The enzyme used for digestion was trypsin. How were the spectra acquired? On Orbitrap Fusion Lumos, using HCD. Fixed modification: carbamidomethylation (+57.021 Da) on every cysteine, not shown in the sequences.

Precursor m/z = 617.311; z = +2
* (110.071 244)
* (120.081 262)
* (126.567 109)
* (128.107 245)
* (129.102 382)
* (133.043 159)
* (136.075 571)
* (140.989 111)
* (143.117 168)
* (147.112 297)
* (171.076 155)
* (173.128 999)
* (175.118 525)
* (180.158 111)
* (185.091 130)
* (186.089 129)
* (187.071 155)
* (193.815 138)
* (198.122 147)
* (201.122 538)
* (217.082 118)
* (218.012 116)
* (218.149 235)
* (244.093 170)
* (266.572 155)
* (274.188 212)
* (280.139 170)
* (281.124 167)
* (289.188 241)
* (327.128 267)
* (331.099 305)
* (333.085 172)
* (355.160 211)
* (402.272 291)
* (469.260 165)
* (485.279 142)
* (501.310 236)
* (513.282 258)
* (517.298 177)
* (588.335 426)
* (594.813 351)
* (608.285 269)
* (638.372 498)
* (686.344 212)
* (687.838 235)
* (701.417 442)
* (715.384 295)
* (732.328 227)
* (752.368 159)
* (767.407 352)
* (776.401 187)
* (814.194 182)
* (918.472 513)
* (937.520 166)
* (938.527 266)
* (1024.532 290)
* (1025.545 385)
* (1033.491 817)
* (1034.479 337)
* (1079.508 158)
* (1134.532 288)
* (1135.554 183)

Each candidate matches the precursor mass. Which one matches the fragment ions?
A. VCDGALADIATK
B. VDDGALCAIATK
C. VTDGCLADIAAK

Answer: C (VTDGCLADIAAK). Matching b and y ions: 2 for A, 2 for B and 11 for C.

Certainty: near certain
Explained peaks:
y1-H2O	129.102
Imm-C(cam)	133.043
y1	147.112
a2	173.128
b2	201.122
y2	218.149
y3	289.188
int. DGC	333.085
b4-H2O	355.160
y4	402.272
y5	517.298
y6	588.335
y7	701.417
y9	918.472
y10	1033.491
y11	1134.532